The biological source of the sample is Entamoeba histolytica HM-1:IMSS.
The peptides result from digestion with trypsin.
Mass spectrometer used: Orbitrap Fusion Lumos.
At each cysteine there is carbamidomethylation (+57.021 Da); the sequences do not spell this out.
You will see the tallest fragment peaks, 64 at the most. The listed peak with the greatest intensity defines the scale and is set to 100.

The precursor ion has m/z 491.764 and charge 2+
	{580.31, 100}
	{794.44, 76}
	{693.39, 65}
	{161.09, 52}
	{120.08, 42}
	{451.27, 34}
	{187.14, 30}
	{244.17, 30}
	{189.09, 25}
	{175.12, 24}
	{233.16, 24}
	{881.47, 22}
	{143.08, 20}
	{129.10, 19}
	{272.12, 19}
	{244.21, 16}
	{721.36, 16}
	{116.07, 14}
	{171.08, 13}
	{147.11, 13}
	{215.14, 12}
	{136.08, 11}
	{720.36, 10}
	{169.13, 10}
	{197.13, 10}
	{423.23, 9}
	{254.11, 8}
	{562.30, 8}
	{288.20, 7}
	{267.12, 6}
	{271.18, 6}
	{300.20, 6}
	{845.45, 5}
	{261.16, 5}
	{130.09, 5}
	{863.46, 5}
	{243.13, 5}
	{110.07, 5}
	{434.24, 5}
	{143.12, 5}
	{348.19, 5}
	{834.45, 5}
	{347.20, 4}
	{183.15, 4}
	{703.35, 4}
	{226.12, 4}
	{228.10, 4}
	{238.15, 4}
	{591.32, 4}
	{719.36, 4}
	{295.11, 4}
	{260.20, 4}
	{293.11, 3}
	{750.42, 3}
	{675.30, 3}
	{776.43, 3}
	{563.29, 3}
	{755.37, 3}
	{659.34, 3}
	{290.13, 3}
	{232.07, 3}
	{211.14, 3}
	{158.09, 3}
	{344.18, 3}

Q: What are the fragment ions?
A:
y1: 175.12
y2: 288.20
y3: 451.27
y4: 580.31
y5: 693.39
y5 2+: 347.20
y6: 794.44
y7: 881.47
b2: 189.09
b3: 290.13
y1-NH3: 158.09
y2-NH3: 271.18
y3-NH3: 434.24
y4-H2O: 562.30
y6-H2O: 776.43
y7-H2O: 863.46
b2-H2O: 171.08
b3-H2O: 272.12
a2: 161.09
internal-TI-CO: 187.14
internal-TI-H2O: 197.13
internal-TI: 215.14
internal-IE: 243.13
internal-EY: 293.11
internal-TIE: 344.18
immonium Y: 136.08

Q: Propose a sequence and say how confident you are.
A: TSTIEYIR [0.99]

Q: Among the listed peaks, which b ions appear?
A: b2 and b3.

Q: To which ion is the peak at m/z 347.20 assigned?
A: That peak, m/z 347.20, is y5 2+: the last 5 residues (IEYIR), charge 2+.

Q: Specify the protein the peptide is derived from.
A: von willebrand factor type a domain containing protein (EHI_049820, C4LUI1), residues 321 to 328 (other genes whose proteins hold it: 3).

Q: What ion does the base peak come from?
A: The ion observed at m/z 580.31 is y4. It represents the last 4 residues (EYIR), charge 1+.